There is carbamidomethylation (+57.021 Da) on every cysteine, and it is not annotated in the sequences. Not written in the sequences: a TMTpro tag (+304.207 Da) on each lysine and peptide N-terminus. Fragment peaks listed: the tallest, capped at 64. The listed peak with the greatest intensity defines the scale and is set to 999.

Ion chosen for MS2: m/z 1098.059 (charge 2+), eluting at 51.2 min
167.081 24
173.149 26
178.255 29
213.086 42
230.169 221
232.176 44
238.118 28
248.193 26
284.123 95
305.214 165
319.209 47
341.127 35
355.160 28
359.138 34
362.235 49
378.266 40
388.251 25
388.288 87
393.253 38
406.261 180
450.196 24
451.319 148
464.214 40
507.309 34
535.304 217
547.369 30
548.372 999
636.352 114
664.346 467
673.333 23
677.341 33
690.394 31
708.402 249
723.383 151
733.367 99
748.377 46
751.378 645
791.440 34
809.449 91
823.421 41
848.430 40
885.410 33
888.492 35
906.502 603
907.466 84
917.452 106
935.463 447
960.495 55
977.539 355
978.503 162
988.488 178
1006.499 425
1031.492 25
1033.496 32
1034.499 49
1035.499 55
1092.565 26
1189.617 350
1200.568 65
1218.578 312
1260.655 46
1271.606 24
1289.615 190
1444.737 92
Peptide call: TEESPSAPDAPTCPK
Confidence in the match: almost certain, 99%
Molecular formula: C81[13C]14H153N19[15N]4O33S; Share of listed intensity explained: 87%; Protein: Procollagen C-endopeptidase enhancer 1 (PCOLCE, Q15113); Position in protein: 306-320; Observed mass: 2194.103 Da; Order not fixed by the main ion series: none
Peak identities: {"internal PD": 213.086, "internal APD": 284.123, "cleaved tag": 305.214, "internal PTC-H2O": 341.127, "internal APDA": 355.160, "internal PTC": 359.138, "a1": 378.266, "b1": 406.261, "y1": 451.319, "a2": 507.309, "b2": 535.304, "y2": 548.372, "a3": 636.352, "b3": 664.346, "y3-H2O": 690.394, "y3": 708.402, "a4": 723.383, "b4-H2O": 733.367, "b4": 751.378, "y4-H2O": 791.440, "y4": 809.449, "b5": 848.430, "y5-H2O": 888.492, "y5": 906.502, "a6": 907.466, "b6-H2O": 917.452, "b6": 935.463, "y6": 977.539, "a7": 978.503, "b7-H2O": 988.488, "b7": 1006.499, "y7": 1092.565, "y8": 1189.617, "b9-H2O": 1200.568, "b9": 1218.578, "y9": 1260.655, "b10-H2O": 1271.606, "b10": 1289.615, "y11": 1444.737}

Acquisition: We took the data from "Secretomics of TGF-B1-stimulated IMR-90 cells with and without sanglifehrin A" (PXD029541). Species sampled: Homo sapiens. Conditions of this sample: strain: IMR-90; material: lung fibroblast culture supernatant (secretome); method: TMT multiplexed, Orbitrap Fusion Lumos; extract: tryptic peptides. Proteins were subjected to digestion with trypsin.